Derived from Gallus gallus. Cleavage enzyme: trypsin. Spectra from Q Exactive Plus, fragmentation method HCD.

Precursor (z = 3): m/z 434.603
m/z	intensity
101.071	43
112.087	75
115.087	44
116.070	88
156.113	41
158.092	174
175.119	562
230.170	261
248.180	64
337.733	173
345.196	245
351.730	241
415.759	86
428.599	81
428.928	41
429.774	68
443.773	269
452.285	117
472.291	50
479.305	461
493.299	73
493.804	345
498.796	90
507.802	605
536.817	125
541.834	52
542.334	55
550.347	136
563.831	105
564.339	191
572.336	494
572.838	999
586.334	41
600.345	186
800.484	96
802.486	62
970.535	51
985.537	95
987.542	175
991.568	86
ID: [TMT6plex]-DK[TMT6plex]PSQIR (prob. 0.99)
Chemical formula: C51[13C]8H102N14[15N]2O16
Calculated monoisotopic mass: 1300.7869 Da
Share of listed intensity explained: 49%
Cleavages seen: 5 of 6
Residues whose order the peaks leave open: P3-S4
Assignments:
- 175.12: y(1)
- 600.35: y(5)
- 479.31: y(6) 2+
- 345.20: b(1)
- 351.73: b(2) 2+
- 443.77: b(4) 2+
- 507.80: b(5) 2+
- 564.34: b(6) 2+
- 158.09: y(1)-NH3
- 498.80: b(5)-H2O 2+
- 428.60: precursor-H2O 3+
- 428.93: precursor-NH3 3+
- 101.07: immonium Q
- 112.09: immonium R-NH3
- 230.17: cleaved tag